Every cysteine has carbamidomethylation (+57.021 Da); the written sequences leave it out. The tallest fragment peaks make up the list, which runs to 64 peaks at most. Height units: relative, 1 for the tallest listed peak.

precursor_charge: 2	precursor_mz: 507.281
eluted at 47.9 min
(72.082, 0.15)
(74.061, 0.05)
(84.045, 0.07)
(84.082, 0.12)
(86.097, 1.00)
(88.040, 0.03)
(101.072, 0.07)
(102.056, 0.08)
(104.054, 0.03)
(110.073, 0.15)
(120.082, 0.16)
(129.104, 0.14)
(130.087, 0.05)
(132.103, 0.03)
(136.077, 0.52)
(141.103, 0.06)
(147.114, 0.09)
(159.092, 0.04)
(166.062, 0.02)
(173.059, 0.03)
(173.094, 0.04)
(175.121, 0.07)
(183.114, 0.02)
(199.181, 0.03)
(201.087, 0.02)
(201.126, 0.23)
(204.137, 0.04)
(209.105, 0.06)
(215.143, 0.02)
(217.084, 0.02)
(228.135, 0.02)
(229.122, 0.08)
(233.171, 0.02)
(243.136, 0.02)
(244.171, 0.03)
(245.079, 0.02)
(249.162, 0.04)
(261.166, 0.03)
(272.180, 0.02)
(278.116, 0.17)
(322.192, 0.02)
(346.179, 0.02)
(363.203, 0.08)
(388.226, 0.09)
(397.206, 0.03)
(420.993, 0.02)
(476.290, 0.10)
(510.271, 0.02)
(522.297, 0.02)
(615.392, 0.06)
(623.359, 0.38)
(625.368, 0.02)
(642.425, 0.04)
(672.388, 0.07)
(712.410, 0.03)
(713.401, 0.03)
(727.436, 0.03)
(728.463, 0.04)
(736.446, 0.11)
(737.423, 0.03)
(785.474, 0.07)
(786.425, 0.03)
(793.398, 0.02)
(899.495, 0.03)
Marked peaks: 86.097 [imm(L/I)], 136.077 [imm(Y)], 623.359 [y5], 201.126 [internal LS], 278.116 [b3], 120.082 [imm(F)], 736.446 [y6], 476.290 [y4], 363.203 [y3], 175.121 [y1], 74.061 [imm(T)], 346.179 [y3-NH3], 183.114 [internal LS-H2O]
Possible peptides:
* GGYIFLSTR (confidence 99%)
Mods: none
Calculated mass: 1012.5342 Da
Neutral mass: 1012.547 Da
Termini: one end was not made by the enzyme

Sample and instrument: Biological source: Homo sapiens. Sample details: strain: HK-2; material: cells. Proteolysis: trypsin. The instrument in this experiment was Q Exactive; ions were fragmented by HCD.